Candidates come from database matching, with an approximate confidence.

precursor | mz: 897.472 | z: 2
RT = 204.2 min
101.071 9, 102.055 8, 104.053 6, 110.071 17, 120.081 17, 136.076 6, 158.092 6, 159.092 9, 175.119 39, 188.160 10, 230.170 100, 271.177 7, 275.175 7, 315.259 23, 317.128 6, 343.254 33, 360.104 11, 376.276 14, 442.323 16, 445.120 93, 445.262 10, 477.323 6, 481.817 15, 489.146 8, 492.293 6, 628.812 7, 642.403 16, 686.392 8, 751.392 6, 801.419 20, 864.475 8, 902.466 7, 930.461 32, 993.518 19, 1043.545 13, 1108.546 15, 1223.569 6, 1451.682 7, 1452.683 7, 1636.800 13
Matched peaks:
175.119,y1
492.293,y4
751.392,y6
864.475,y7
993.518,y8
1108.546,y9
1223.569,y10
1451.682,y12
343.254,b1
442.323,b2
686.392,b4
801.419,b5
930.461,b6
1043.545,b7
158.092,y1-NH3
271.177,y2-NH3
315.259,a1
902.466,a6
317.128,internal MQG
360.104,internal EDD
489.146,internal EDDE
101.071,imm. Q
102.055,imm. E
104.053,imm. M
120.081,imm. F
230.170,cleaved tag
1452.683,y12 13C
Proposed peptide: (tmt)-LVEDDEIMQGFIR, almost certain, 99%
Mods: a TMT 6/10/11-plex tag on the N-terminus; Chemical formula: C76[13C]4H129N18[15N]O25S; Explained intensity: 67%; Specificity: one end was not made by the enzyme; Residues the ladder does not order: M8-Q9, G10-I12

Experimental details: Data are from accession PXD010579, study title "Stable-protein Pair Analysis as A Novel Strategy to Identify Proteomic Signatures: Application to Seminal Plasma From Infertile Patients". Taxonomy: Homo sapiens. Sample details: material: seminal plasma. The enzyme used for digestion was trypsin. Instrument: LTQ Orbitrap Velos (fragmentation by HCD).